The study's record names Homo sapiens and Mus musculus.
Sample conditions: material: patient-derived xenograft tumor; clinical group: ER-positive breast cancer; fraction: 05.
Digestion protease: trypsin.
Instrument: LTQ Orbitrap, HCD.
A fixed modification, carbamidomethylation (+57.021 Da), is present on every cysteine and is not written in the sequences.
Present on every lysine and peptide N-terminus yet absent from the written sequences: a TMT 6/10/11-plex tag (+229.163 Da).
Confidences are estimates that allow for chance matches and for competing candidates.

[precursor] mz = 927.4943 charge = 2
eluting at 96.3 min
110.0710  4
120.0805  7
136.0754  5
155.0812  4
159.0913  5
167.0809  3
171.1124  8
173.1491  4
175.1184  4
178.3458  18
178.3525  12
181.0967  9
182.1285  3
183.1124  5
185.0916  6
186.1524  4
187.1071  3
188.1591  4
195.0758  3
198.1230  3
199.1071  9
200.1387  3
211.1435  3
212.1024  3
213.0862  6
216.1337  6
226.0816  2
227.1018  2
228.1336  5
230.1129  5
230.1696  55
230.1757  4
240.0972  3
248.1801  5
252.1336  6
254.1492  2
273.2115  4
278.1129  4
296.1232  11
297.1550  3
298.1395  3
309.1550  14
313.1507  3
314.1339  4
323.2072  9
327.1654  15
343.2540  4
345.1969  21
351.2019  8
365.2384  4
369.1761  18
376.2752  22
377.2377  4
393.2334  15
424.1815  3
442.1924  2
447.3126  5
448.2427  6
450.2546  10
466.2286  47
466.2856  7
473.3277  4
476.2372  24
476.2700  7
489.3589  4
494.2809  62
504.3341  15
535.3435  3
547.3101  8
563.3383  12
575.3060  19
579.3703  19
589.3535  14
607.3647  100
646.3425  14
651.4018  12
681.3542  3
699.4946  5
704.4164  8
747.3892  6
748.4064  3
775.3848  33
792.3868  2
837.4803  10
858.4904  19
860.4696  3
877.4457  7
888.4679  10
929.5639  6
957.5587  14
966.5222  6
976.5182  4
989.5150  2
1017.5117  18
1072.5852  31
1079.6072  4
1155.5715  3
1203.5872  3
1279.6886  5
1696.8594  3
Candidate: DMVAEIEWFGAK (secure)
Mods: only the fixed ones; Elemental formula: C80[13C]8H134N16[15N]2O23S; Calculated monoisotopic mass: 1852.9799 Da; Error: -3.2 ppm; Intensity explained: 31%; Cleavages seen: 11 of 11; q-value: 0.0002; Protein: Apolipoprotein B receptor (Apobr, Q8VBT6); Precursor neutral mass: 1852.974 Da; Order not fixed by the main ion series: none
Fragment assignments: imm(F) (120.0805), imm(W) (159.0913), intact tag (230.1696), b1 (345.1969), y1 (376.2752), y2 (447.3126), a2 (448.2427), b2 (476.2372), y3 (504.3341), a3 (547.3101), b3 (575.3060), b4 (646.3425), y4 (651.4018), a5 (747.3892), b5 (775.3848), y5 (837.4803), a6 (860.4696), b6 (888.4679), y6 (966.5222), a7 (989.5150), b7 (1017.5117), y7 (1079.6072), b8 (1203.5872), y9 (1279.6886)